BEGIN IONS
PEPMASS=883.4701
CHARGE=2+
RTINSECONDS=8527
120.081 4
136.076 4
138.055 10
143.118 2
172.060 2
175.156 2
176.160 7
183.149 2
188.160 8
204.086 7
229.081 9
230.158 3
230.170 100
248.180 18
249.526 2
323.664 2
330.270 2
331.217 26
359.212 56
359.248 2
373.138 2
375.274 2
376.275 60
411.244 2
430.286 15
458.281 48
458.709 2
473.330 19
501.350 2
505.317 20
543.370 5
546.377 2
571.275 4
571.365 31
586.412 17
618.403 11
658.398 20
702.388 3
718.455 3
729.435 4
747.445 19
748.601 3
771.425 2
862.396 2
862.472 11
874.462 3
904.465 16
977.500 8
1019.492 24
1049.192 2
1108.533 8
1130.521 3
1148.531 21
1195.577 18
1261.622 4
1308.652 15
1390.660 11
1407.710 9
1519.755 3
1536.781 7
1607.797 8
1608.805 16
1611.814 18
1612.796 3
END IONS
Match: (tmt)-EVLSMDDEIQ(deam)K(tmt)
Certainty: 0.99
Other contenders: -
Precursor error: +2.0 ppm
Protein match: Glutamine--fructose-6-phosphate aminotransferase [isomerizing] 1 (GFPT1, Q06210)
Taxon: Homo sapiens
Observed mass: 1764.926 Da
Order not shown by the fragments: none
Assignments:
ion	m/z
y1 +K(tmt)	376.275
y2 +Q(deam)	505.317
y3 +I	618.403
y4 +E	747.445
y5 +D	862.472
y6 +D	977.500
y7 +M	1108.533
y8 +S	1195.577
y9 +L	1308.652
b1 +(tmt)-E	359.212
b2 +V	458.281
b3 +L	571.365
b4 +S	658.398
b6 +MD	904.465
b7 +D	1019.492
b8 +E	1148.531
b9 +I	1261.622
b10 +Q(deam)	1390.660
y1-NH3	359.248
y4-H2O	729.435
b5-H2O	771.425
b8-H2O	1130.521
a1	331.217
a2	430.286
a3	543.370
prec-H2O++	874.462
tag ion	230.170

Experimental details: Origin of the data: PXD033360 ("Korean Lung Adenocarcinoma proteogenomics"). organism=Homo sapiens. Sample conditions: material: lung tissue; clinical group: never-smoker lung adenocarcinoma without EGFR or ALK alteration; extract: tryptic peptides, high-pH reversed-phase fraction, global proteome; fraction: 10. Cleaved with trypsin. Tandem mass spectra were obtained on Q Exactive by means of HCD fragmentation.